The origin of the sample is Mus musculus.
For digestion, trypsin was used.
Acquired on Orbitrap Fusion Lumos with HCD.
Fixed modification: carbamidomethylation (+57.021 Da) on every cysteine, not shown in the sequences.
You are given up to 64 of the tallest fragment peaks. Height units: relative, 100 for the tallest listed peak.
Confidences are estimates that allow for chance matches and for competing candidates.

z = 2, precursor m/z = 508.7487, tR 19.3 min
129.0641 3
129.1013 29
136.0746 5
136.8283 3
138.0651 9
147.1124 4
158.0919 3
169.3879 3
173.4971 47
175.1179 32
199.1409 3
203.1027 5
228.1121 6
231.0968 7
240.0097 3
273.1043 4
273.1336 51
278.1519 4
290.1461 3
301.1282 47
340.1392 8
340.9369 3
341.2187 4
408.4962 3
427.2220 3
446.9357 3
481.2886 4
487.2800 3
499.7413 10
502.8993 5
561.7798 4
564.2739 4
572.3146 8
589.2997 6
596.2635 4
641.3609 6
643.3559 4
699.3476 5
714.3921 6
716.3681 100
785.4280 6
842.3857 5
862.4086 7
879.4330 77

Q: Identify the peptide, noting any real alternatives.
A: HYGQQIDR (confidence 95%)

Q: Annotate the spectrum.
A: {"136.0746": "immonium Y", "158.0919": "y1-NH3", "175.1179": "y1", "273.1336": "a2", "290.1461": "y2", "301.1282": "b2", "340.1392": "b3-H2O", "499.7413": "parent-H2O++", "596.2635": "b5-H2O", "699.3476": "y6-NH3", "716.3681": "y6", "842.3857": "b7", "862.4086": "y7-NH3", "879.4330": "y7"}

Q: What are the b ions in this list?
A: b2 and b7.